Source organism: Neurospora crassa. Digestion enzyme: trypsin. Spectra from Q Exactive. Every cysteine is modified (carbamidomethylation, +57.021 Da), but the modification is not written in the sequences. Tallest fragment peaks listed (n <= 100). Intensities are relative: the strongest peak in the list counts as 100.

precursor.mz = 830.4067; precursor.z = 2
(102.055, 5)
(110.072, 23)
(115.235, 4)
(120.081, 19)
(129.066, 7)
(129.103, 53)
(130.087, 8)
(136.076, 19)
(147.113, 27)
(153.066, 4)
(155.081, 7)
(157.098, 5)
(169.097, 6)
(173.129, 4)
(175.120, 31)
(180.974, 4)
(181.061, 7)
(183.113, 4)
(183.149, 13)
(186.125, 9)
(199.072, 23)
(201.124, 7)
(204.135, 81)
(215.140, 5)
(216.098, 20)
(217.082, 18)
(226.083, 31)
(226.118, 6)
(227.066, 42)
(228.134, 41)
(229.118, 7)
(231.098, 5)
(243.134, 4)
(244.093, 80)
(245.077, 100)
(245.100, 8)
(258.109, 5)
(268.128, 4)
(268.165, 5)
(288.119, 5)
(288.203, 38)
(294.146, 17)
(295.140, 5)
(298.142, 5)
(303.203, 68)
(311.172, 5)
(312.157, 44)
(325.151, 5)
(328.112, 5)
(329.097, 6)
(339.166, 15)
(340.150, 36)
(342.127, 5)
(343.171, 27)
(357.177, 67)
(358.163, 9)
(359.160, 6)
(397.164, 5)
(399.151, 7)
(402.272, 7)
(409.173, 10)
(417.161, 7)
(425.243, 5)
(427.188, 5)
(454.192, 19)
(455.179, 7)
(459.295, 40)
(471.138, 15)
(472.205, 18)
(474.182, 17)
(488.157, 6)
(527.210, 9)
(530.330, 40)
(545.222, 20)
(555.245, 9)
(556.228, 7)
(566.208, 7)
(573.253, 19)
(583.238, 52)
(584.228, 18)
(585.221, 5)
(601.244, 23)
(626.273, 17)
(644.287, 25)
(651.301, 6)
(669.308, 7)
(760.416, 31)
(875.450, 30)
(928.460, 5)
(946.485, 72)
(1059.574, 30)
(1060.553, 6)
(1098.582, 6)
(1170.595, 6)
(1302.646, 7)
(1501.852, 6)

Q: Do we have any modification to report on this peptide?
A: No, none to report.

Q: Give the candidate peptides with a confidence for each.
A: EDINEIADTEAGVVGK
Probability correct: 0.99

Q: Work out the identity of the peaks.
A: 147.11 -> y1 | 204.14 -> y2 | 303.20 -> y3 | 402.27 -> y4 | 459.30 -> y5 | 530.33 -> y6 | 760.42 -> y8 | 875.45 -> y9 | 946.49 -> y10 | 1059.57 -> y11 | 1302.65 -> y13 | 245.08 -> b2 | 358.16 -> b3 | 472.21 -> b4 | 601.24 -> b5 | 129.10 -> y1-H2O | 130.09 -> y1-NH3 | 186.13 -> y2-H2O | 1170.60 -> y12-H2O | 227.07 -> b2-H2O | 340.15 -> b3-H2O | 454.19 -> b4-H2O | 455.18 -> b4-NH3 | 583.24 -> b5-H2O | 584.23 -> b5-NH3 | 102.06 -> a1 | 217.08 -> a2 | 573.25 -> a5 | 129.07 -> internal AG | 157.10 -> internal GV | 201.12 -> internal DI-CO | 215.14 -> internal EI-CO | 216.10 -> internal NE-CO | 226.08 -> internal NE-H2O | 228.13 -> internal IN | 229.12 -> internal DI | 231.10 -> internal TE | 243.13 -> internal EI | 244.09 -> internal NE | 258.11 -> internal EAG | 288.12 -> internal ADT | 339.17 -> internal INE-H2O | 357.18 -> internal INE | 417.16 -> internal ADTE

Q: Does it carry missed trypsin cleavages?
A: No, none.